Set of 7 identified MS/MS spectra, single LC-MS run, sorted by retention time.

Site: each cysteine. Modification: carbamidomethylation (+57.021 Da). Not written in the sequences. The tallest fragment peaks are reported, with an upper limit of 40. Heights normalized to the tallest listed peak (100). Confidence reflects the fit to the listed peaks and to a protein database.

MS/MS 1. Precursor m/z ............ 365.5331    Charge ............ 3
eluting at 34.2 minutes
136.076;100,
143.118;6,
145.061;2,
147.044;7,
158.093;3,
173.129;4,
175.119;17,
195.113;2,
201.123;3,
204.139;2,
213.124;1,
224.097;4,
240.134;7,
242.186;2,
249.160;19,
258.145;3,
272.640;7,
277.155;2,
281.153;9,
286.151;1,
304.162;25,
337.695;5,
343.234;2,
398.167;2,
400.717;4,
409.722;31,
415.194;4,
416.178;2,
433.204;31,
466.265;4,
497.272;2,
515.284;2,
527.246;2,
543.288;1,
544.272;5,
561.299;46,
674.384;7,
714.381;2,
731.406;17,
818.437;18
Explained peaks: [(175.12, "y1 +R"), (304.16, "y2 +E"), (433.20, "y3 +E"), (561.30, "y4 +K"), (281.15, "y4^2+"), (674.38, "y5 +L"), (337.70, "y5^2+"), (731.41, "y6 +G"), (818.44, "y7 +S"), (409.72, "y7^2+"), (466.27, "y8^2+ +L"), (277.16, "b2 +YL"), (158.09, "y1-NH3"), (286.15, "y2-H2O"), (415.19, "y3-H2O"), (416.18, "y3-NH3"), (543.29, "y4-H2O"), (544.27, "y4-NH3"), (272.64, "y4-NH3^2+"), (714.38, "y6-NH3"), (400.72, "y7-H2O^2+"), (249.16, "a2"), (145.06, "internal-SG"), (173.13, "internal-LS-CO"), (201.12, "internal-LS"), (240.13, "internal-KE-H2O"), (242.19, "internal-LK"), (258.15, "internal-KE"), (136.08, "imm(Y)")]
Putative peptide: YLSGLKEER
Match probability: 0.99

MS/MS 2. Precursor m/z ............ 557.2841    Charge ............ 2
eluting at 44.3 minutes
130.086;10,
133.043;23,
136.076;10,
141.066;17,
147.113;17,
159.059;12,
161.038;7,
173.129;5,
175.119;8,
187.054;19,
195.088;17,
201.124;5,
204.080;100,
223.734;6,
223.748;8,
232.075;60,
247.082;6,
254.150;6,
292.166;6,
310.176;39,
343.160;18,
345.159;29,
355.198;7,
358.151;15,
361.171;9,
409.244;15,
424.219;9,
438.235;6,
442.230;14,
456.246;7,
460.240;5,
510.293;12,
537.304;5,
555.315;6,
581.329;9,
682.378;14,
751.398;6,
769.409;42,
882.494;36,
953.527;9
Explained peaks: [(147.11, "y1 +K"), (310.18, "y2 +Y"), (409.24, "y3 +V"), (510.29, "y4 +T"), (581.33, "y5 +A"), (682.38, "y6 +T"), (769.41, "y7 +S"), (882.49, "y8 +L"), (953.53, "y9 +A"), (232.08, "b2 +CA"), (345.16, "b3 +L"), (130.09, "y1-NH3"), (292.17, "y2-H2O"), (751.40, "y7-H2O"), (133.04, "a1"), (204.08, "a2"), (173.13, "internal-LS-CO"), (201.12, "internal-LS"), (361.17, "internal-STAT"), (136.08, "imm(Y)")]
Putative peptide: CALSTATVYK
Match probability: 0.99

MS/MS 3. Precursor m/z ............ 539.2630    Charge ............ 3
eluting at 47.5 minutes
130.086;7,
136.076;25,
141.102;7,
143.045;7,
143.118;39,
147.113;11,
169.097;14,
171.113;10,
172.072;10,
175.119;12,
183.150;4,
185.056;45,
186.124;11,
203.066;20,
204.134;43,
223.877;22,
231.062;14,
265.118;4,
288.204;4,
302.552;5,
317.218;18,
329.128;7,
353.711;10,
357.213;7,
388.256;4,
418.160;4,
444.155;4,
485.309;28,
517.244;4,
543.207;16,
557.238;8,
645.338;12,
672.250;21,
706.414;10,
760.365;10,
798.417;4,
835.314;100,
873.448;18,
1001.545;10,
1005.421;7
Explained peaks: [(147.11, "y1 +K"), (204.13, "y2 +G"), (317.22, "y3 +I"), (388.26, "y4 +A"), (485.31, "y5 +P"), (645.34, "y6 +C"), (760.37, "y7 +D"), (873.45, "y8 +L"), (1001.55, "y9 +K"), (231.06, "b2 +DD"), (130.09, "y1-NH3"), (186.12, "y2-H2O"), (557.24, "b10-H2O^2+"), (203.07, "a2"), (329.13, "internal-CPA"), (357.21, "internal-KLD"), (444.16, "internal-DCPA"), (517.24, "internal-KLDC")]
Putative peptide: DDNGNVKLDCPAIGK
Match probability: 0.99

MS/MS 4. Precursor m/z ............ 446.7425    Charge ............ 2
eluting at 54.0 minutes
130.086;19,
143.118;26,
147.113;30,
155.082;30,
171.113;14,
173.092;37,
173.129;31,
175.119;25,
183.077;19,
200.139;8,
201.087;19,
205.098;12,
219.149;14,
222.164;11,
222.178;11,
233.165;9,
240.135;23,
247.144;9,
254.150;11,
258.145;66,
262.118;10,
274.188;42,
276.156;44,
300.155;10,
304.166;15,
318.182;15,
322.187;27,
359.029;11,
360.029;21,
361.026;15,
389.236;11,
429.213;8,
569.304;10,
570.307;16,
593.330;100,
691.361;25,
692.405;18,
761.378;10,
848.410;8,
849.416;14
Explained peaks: [(147.11, "y1 +K"), (276.16, "y2 +E"), (389.24, "y3 +I"), (593.33, "y5 +FG"), (692.41, "y6 +V"), (201.09, "b2 +EA"), (300.16, "b3 +V"), (130.09, "y1-NH3"), (258.15, "y2-H2O"), (183.08, "b2-H2O"), (429.21, "b4-H2O"), (173.09, "a2"), (143.12, "internal-AV-CO"), (171.11, "internal-AV"), (205.10, "internal-FG"), (219.15, "internal-VF-CO"), (247.14, "internal-VF"), (304.17, "internal-VFG"), (318.18, "internal-AVF")]
Putative peptide: EAVFGIEK
Match probability: 0.99

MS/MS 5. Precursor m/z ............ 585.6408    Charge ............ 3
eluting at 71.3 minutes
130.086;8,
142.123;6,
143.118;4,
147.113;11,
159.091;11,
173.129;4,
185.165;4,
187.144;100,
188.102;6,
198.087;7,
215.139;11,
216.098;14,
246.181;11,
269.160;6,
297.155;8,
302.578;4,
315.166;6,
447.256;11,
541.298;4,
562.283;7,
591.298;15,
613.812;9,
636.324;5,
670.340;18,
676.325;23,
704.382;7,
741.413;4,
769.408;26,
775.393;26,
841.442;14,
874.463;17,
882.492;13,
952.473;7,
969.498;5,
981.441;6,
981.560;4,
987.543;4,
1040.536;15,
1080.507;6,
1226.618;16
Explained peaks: [(147.11, "y1 +K"), (246.18, "y2 +V"), (591.30, "y5 +SEE"), (704.38, "y6 +L"), (841.44, "y7 +H"), (969.50, "y8 +Q"), (1040.54, "y9 +A"), (1226.62, "y10 +W"), (613.81, "y10^2+"), (215.14, "b2 +TL"), (130.09, "y1-NH3"), (952.47, "y8-NH3"), (187.14, "a2"), (188.10, "internal-NT-CO"), (198.09, "internal-NT-H2O"), (216.10, "internal-NT"), (297.16, "internal-NTV-H2O"), (315.17, "internal-NTV"), (159.09, "imm(W)")]
Putative peptide: TLNTVWAQHLSEEVK
Match probability: 0.99
Likely co-fragmented peptide: KDSPLEVIVVNDSGGVK (3+, m/z 585.99): y5 447.26, b5 541.30, y6 562.28, b6 670.34, y7 676.33, b7 769.41, y8 775.39, y9 874.46, b8 882.49, b9 981.56, y10 987.54

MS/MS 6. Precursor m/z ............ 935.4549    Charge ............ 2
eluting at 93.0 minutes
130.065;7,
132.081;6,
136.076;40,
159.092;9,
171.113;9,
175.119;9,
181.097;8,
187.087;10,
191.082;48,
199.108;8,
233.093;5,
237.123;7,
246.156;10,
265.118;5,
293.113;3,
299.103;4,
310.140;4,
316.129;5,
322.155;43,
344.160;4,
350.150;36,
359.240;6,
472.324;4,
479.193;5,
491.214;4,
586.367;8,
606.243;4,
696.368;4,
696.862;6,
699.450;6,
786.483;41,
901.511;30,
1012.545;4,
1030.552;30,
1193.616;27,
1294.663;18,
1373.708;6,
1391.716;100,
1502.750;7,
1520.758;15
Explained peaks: [(175.12, "y1 +R"), (246.16, "y2 +A"), (359.24, "y3 +I"), (472.32, "y4 +L"), (586.37, "y5 +N"), (699.45, "y6 +L"), (786.48, "y7 +S"), (901.51, "y8 +D"), (1030.55, "y9 +E"), (1193.62, "y10 +Y"), (1294.66, "y11 +T"), (1391.72, "y12 +P"), (696.37, "y12^2+"), (1520.76, "y13 +E"), (350.15, "b2 +YW"), (479.19, "b3 +E"), (1012.55, "y9-H2O"), (1373.71, "y12-H2O"), (1502.75, "y13-H2O"), (322.16, "a2"), (171.11, "internal-PT-CO"), (181.10, "internal-PT-H2O"), (199.11, "internal-PT"), (237.12, "internal-TY-CO"), (265.12, "internal-TY"), (293.11, "internal-YE"), (316.13, "internal-WE"), (491.21, "internal-EPTY"), (606.24, "internal-PTYED"), (136.08, "imm(Y)"), (159.09, "imm(W)")]
Putative peptide: YWEPTYEDSLNLIAR
Match probability: 0.99

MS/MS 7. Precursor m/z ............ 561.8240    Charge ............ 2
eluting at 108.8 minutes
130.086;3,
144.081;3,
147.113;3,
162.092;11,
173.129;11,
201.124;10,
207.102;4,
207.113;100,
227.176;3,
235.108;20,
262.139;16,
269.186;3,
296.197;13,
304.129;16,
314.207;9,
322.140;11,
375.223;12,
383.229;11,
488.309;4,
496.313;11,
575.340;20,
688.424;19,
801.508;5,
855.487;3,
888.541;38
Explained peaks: [(147.11, "y1 +K"), (262.14, "y2 +D"), (375.22, "y3 +I"), (488.31, "y4 +L"), (575.34, "y5 +S"), (688.42, "y6 +L"), (801.51, "y7 +L"), (888.54, "y8 +S"), (235.11, "b2 +SF"), (322.14, "b3 +S"), (130.09, "y1-NH3"), (304.13, "b3-H2O"), (207.11, "a2"), (173.13, "internal-SL-CO"), (201.12, "internal-SL"), (227.18, "internal-LL"), (296.20, "internal-SLL-H2O"), (314.21, "internal-SLL")]
Putative peptide: SFSLLSLIDK
Match probability: 0.99

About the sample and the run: The sample comes from Cajanus cajan. Sample details: material: leaf. For digestion, trypsin was used. Data were collected on Q Exactive HF.